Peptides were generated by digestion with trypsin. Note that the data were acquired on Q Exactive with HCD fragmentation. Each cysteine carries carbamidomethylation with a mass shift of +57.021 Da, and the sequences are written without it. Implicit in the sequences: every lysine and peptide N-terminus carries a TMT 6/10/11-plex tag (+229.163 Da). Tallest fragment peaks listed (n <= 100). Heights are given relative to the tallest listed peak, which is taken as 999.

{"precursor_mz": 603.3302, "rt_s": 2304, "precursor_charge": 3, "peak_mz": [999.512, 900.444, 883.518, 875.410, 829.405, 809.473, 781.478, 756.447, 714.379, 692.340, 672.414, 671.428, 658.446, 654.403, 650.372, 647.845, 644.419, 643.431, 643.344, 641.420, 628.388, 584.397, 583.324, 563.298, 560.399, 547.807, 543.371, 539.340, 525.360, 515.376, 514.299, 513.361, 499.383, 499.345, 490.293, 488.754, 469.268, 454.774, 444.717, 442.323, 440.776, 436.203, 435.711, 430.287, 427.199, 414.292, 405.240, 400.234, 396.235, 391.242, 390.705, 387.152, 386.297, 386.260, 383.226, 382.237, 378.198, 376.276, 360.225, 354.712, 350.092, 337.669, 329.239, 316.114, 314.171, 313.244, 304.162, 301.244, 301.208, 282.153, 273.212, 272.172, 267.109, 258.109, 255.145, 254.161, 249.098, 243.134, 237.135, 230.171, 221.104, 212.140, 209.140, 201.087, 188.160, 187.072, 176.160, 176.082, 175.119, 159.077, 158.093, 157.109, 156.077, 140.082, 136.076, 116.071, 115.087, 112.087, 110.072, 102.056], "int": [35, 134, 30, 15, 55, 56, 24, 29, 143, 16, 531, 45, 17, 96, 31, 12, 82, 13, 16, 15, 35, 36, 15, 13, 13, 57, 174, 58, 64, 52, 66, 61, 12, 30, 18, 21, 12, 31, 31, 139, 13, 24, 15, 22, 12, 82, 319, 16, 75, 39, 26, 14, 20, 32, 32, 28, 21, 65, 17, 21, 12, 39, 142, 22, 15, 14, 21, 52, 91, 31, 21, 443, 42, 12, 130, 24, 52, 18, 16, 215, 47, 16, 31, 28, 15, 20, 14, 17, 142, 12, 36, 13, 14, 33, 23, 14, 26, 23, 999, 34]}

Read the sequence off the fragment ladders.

The 3+ precursor ion, m/z 603.3302, has neutral mass 1806.969 Da.

From a start of water plus a proton (19.018), the y ions read from the C-terminal end:
y1 175.119: +156.101 = R
y2 272.172: +97.053 = P
y4 514.299: +242.127 = a gap that could be E + L/I
y5 643.344: +129.045 = E
y6 714.379: +71.035 = A
y7 829.405: +115.026 = D
y8 900.444: +71.039 = A
y9 999.512: +99.068 = V
Final y -> MH+: 808.46 = an open gap

From a start of one proton (1.007), the b ions read from the N-terminal end:
b1 329.239: +328.232 = V with the terminal +229.16
b2 442.323: +113.084 = L/I
b3 543.371: +101.048 = T
b4 672.414: +129.043 = E
b5 809.473: +137.059 = H

Reading, N- to C-terminus: VLTEHVADAE{242.127}PR (unresolved stretches are given as masses). Each L may be isoleucine.

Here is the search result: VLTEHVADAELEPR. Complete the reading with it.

LE weighs 242.127, for the gap of 242.127.
The peptide's calculated mass is 1806.968 Da.

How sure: 99%
Explained peaks: 102.056 = Imm-E, 110.072 = Imm-H, 112.087 = Imm-R-NH3, 157.109 = y1-H2O+, 158.093 = y1-NH3+, 159.077 = int AD-CO, 175.119 = y1+, 187.072 = int AD, 201.087 = int AE, 209.140 = int HV-CO, 230.171 = whole tag, 237.135 = int HV, 243.134 = int EL, 249.098 = int EH-H2O, 254.161 = y2-H2O+, 255.145 = y2-NH3+, 258.109 = int ADA, 267.109 = int EH, 272.172 = y2+, 301.244 = a1+, 314.171 = int AEL, 316.114 = int DAE, 329.239 = b1+, 387.152 = int ADAE, 396.235 = b5-H2O++, 405.240 = b5++, 442.323 = b2+, 454.774 = b6++, 490.293 = b7++, 514.299 = y4+, 515.376 = a3+, 525.360 = b3-H2O+, 543.371 = b3+, 547.807 = b8++, 583.324 = b9++, 643.344 = y5+, 644.419 = a4+, 647.845 = b10++, 654.403 = b4-H2O+, 672.414 = b4+, 714.379 = y6+, 781.478 = a5+, 809.473 = b5+, 829.405 = y7+, 900.444 = y8+, 999.512 = y9+